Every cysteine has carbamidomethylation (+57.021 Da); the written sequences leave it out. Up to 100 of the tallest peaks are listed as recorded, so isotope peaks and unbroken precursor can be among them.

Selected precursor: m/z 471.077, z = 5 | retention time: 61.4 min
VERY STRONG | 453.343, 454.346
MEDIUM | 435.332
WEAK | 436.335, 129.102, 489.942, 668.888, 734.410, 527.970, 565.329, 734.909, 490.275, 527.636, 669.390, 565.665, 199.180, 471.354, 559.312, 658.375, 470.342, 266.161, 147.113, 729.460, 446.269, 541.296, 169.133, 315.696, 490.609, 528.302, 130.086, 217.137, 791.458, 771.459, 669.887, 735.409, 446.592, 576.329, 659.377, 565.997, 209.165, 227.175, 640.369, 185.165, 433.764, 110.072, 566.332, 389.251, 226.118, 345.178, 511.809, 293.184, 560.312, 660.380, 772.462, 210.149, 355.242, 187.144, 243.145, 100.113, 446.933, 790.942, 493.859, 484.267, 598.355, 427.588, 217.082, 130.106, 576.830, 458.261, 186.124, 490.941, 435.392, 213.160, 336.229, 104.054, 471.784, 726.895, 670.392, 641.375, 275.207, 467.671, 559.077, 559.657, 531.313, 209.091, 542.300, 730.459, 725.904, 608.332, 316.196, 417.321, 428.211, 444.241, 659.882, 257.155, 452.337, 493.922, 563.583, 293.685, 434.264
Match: TDKTLVLLMGKEGVHGGLINKK (0.90)
Mods: none; Chemical formula: C104H183N29O30S; Share of listed intensity explained: 22%; Cleavages seen: 15 of 21; Source protein: Profilin-1 (PFN1, P07737); Location: 106-127; Observed mass: 2350.349 Da; Stretches of unproven order: T1-D2, T4-L5, G13-V14, G16-I19
Fragment annotation: y_1 = 147.113, y_2 = 275.207, y_3 = 389.251, y_7 = 729.460, y_8^2 = 433.764, y_10^2 = 511.809, y_11^2 = 576.329, y_12^2 = 640.369, y_13^2 = 668.888, y_14^2 = 734.410, y_14^3 = 489.942, y_15^2 = 790.942, y_15^3 = 527.636, y_16^3 = 565.329, y_17^3 = 598.355, b_2 = 217.082, b_3 = 345.178, b_5 = 559.312, b_6 = 658.375, b_7 = 771.459, y_1-18 = 129.102, y_1-17 = 130.086, y_14-17^2 = 725.904, b_4-18 = 428.211, b_5-18 = 541.296, a_5 = 531.313, parent-17^5 = 467.671, immonium M = 104.054, immonium H = 110.072, y_1-18 13C = 130.106, y_8^2 13C = 434.264, y_14^3 13C = 490.275, y_14^3 13C2 = 490.609, y_14^3 13C3 = 490.941, y_15^3 13C = 527.970, y_15^3 13C2 = 528.302, b_5-18 13C = 542.300, b_5 13C = 560.312, y_16^3 13C = 565.665, y_16^3 13C2 = 565.997, y_16^3 13C3 = 566.332, y_11^2 13C = 576.830, b_6 13C = 659.377, b_6 13C2 = 660.380, y_13^2 13C = 669.390, y_13^2 13C2 = 669.887, y_13^2 13C3 = 670.392, y_7 13C = 730.459, y_14^2 13C = 734.909, y_14^2 13C2 = 735.409, b_7 13C = 772.462

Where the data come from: Sample source (organism): Homo sapiens. The sample: clinical group: acute myeloid leukemia; method: Q Exactive LC-MS/MS. Enzyme used for proteolysis: trypsin. These are HCD spectra.